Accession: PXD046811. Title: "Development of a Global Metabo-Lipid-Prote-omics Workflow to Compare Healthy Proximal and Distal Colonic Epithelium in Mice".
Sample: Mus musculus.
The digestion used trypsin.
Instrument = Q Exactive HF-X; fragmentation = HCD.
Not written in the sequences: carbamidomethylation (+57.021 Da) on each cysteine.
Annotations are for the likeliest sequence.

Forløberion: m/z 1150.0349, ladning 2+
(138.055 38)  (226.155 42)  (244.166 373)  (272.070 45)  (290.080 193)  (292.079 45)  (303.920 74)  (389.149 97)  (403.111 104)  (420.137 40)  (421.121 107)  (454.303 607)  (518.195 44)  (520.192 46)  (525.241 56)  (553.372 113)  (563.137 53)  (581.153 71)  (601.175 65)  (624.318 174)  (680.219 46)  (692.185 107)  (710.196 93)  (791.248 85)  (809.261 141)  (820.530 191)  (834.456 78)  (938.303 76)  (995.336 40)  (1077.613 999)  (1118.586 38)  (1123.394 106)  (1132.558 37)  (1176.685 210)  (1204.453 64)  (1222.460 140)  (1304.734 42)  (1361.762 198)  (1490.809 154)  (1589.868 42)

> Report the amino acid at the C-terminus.
That is lysine (K).

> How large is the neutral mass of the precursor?
2298.055 Da = 2 × (m/z − 1.00728).

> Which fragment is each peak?
244.166: y2 +PK, 454.303: y4 +PL, 553.372: y5 +V, 820.530: y8 +PGL, 1077.613: y10 +PC, 1176.685: y11 +V, 1304.734: y12 +Q, 1361.762: y13 +G, 1490.809: y14 +E, 1589.868: y15 +V, 290.080: b2 +EC, 421.121: b3 +M, 581.153: b4 +C, 710.196: b5 +E, 809.261: b6 +V, 938.303: b7 +E, 995.336: b8 +G, 1123.394: b9 +Q, 1222.460: b10 +V, 226.155: y2-H2O, 272.070: b2-H2O, 403.111: b3-H2O, 563.137: b4-H2O, 692.185: b5-H2O, 791.248: b6-H2O, 1204.453: b10-H2O, 292.079: int CM, 389.149: int CEV, 518.195: int CEVE, 520.192: int MCEV, 624.318: int PCPGLV

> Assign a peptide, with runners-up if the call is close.
ECMCEVEGQVPCPGLVPLPK
ID confidence: 0.99
Also possible: none in contention

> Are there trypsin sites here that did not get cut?
There are none.

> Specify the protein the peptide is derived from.
Small ribosomal subunit protein mS25 (Mrps25, Q9D125), residues 138 to 157.